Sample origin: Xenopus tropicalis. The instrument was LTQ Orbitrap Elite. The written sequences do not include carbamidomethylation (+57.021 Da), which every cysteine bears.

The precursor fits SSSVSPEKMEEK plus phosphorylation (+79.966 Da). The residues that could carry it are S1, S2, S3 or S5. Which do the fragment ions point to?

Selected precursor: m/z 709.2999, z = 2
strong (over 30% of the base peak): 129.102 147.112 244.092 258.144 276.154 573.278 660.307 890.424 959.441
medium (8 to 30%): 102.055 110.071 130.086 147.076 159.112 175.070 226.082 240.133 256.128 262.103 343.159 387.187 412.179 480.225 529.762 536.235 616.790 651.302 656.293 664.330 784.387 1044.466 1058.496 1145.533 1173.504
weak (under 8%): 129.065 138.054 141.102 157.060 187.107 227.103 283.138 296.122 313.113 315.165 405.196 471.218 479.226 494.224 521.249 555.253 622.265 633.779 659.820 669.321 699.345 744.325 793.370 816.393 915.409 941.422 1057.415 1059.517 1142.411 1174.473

Fits S5, not S3: b3 at 262.103 and y8 at 1057.415. The site that agrees with b2 at 175.070, b3 at 262.103 and y10 2+ at 622.265 is S5 and not S2. A modification at S5 accounts for b2 at 175.070, b3 at 262.103 and y10 2+ at 622.265, whereas one at S1 does not. S5 bears the modification, and the peptide is SSSVS(ph)PEKMEEK.

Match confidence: secure, 99%
Fragment ions: p-H3PO4 2+ (660.307) | y1-H2O (129.102) | y7 (890.424) | y1 (147.112) | y2 (276.154) | b3-H2O (244.092) | y2-H2O (258.144) | y10-H3PO4 2+ (573.278) | y8-H3PO4 (959.441) | y4 (536.235) | y1-NH3 (130.086) | y9-H3PO4 2+ (529.762) | y5 (664.330) | b11-H3PO4 (1173.504) | b2 (175.070) | b10-H3PO4 (1044.466) | a2 (147.076) | y8-H3PO4 2+ (480.225) | b3 (262.103) | y10-H3PO4 (1145.533) | imm(E) (102.055) | y11-H3PO4 2+ (616.790) | b4-H2O (343.159) | int(SV-CO) (159.112) | y3-H2O (387.187) | b7-H3PO4 (656.293) | b8-H3PO4 (784.387) | b9-H3PO4 (915.409) | y10 2+ (622.265) | y6 (793.370) | b2-H2O (157.060) | int(PEKMEE) (744.325) | y8 (1057.415) | y3 (405.196) | int(SV) (187.107) | int(PE) (227.103)